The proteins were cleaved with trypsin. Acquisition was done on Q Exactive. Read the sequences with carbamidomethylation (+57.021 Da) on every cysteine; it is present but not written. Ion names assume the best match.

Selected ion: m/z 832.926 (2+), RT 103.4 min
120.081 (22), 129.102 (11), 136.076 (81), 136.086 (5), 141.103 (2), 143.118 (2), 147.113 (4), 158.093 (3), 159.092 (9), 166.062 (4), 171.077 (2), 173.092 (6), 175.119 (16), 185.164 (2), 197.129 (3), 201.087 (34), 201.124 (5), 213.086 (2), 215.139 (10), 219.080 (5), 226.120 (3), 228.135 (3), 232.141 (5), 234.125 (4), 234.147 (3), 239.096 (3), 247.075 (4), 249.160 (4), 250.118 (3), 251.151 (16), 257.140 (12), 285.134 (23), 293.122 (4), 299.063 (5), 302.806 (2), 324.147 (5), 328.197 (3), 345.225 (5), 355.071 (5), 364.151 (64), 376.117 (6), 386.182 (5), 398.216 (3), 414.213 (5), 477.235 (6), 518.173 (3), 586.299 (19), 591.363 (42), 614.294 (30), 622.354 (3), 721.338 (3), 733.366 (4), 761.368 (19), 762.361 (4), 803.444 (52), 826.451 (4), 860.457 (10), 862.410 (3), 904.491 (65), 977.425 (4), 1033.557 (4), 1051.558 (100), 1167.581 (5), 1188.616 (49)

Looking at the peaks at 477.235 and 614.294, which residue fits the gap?
Measured gap 137.059 versus residue mass 137.059: a match to histidine (H).

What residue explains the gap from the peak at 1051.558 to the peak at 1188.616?
Observed 137.058, residue mass 137.059, matched to histidine (H).

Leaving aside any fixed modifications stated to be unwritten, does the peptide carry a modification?
Nope.

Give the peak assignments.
{"175.119": "y1", "232.141": "y2", "345.225": "y3", "591.363": "y5", "803.444": "y7", "904.491": "y8", "1051.558": "y9", "1188.616": "y10", "201.087": "b2", "364.151": "b3", "477.235": "b4", "614.294": "b5", "761.368": "b6", "862.410": "b7", "158.093": "y1-NH3", "328.197": "y3-NH3", "1033.557": "y9-H2O", "586.299": "y10-NH3++", "173.092": "a2", "733.366": "a6", "213.086": "internal PD", "251.151": "internal IH", "257.140": "internal HF-CO", "285.134": "internal HF", "386.182": "internal HFT", "398.216": "internal IHF", "414.213": "internal YIH", "120.081": "imm. F", "136.076": "imm. Y"}

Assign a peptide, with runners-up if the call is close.
#1 AEYIHFTPDFVLGR (99%)

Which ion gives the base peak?
The ion at m/z 1051.558 is y9, corresponding to the last 9 residues (FTPDFVLGR), charge 1+.

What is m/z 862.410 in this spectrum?
m/z 862.410 is b7: the first 7 residues (AEYIHFT), charge 1+.

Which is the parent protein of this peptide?
Calcium-activated chloride channel regulator 4A (Clca4a, Q6Q473), residues 129 to 142 (other genes whose proteins hold it: 2).

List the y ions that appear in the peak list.
y1, y2, y3, y5, y7, y8, y9 and y10.